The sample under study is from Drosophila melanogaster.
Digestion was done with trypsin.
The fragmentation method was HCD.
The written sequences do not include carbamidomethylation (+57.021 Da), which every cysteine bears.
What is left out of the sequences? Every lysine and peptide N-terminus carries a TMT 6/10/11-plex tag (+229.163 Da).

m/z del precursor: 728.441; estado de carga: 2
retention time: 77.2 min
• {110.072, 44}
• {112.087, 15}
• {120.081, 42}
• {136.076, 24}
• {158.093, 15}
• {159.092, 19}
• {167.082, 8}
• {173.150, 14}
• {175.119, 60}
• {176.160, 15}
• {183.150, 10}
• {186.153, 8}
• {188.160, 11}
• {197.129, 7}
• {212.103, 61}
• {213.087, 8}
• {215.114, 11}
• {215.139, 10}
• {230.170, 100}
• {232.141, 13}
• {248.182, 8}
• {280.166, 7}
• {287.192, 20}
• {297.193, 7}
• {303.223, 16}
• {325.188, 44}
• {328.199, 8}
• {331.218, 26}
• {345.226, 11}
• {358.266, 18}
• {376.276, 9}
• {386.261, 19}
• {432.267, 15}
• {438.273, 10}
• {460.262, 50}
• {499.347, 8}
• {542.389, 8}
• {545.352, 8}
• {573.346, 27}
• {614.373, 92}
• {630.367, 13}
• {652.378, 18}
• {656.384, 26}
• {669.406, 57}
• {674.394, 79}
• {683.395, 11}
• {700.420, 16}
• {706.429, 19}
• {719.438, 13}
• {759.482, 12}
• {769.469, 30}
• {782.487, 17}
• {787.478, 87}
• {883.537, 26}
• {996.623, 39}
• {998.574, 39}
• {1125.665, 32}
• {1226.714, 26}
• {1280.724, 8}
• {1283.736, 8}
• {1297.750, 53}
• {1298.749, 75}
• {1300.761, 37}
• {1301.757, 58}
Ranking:
* TELTIPNILGR, probability 99%
Modifications: only the fixed ones | Formula: C62[13C]4H115N16[15N]O19 | Intensity explained: 58% | Bonds covered: 9 of 10 | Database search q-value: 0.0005 | Protein's organism: Drosophila melanogaster | Neutral mass: 1454.867 Da | Residues the ladder does not order: P6-N7
Explained peaks:
• {110.072, 44} [?]
• {112.087, 15} [Imm-R-NH3]
• {120.081, 42} [?]
• {136.076, 24} [?]
• {158.093, 15} [y1-NH3]
• {159.092, 19} [?]
• {167.082, 8} [?]
• {173.150, 14} [?]
• {175.119, 60} [y1]
• {176.160, 15} [?]
• {183.150, 10} [?]
• {186.153, 8} [?]
• {188.160, 11} [?]
• {197.129, 7} [internal-LT-H2O]
• {212.103, 61} [internal-PN]
• {213.087, 8} [?]
• {215.114, 11} [y2-NH3]
• {215.139, 10} [internal-LT]
• {230.170, 100} [whole tag]
• {232.141, 13} [y2]
• {248.182, 8} [?]
• {280.166, 7} [?]
• {287.192, 20} [?]
• {297.193, 7} [?]
• {303.223, 16} [a1]
• {325.188, 44} [internal-IPN]
• {328.199, 8} [y3-NH3]
• {331.218, 26} [b1]
• {345.226, 11} [y3]
• {358.266, 18} [?]
• {376.276, 9} [?]
• {386.261, 19} [?]
• {432.267, 15} [a2]
• {438.273, 10} [internal-IPNI]
• {460.262, 50} [b2]
• {499.347, 8} [?]
• {542.389, 8} [?]
• {545.352, 8} [a3]
• {573.346, 27} [b3]
• {614.373, 92} [?]
• {630.367, 13} [?]
• {652.378, 18} [y6-NH3]
• {656.384, 26} [b4-H2O]
• {669.406, 57} [y6]
• {674.394, 79} [b4]
• {683.395, 11} [?]
• {700.420, 16} [?]
• {706.429, 19} [?]
• {719.438, 13} [p-H2O²⁺]
• {759.482, 12} [a5]
• {769.469, 30} [b5-H2O]
• {782.487, 17} [y7]
• {787.478, 87} [b5]
• {883.537, 26} [y8]
• {996.623, 39} [y9]
• {998.574, 39} [b7]
• {1125.665, 32} [y10]
• {1226.714, 26} [?]
• {1280.724, 8} [?]
• {1283.736, 8} [?]
• {1297.750, 53} [?]
• {1298.749, 75} [?]
• {1300.761, 37} [?]
• {1301.757, 58} [?]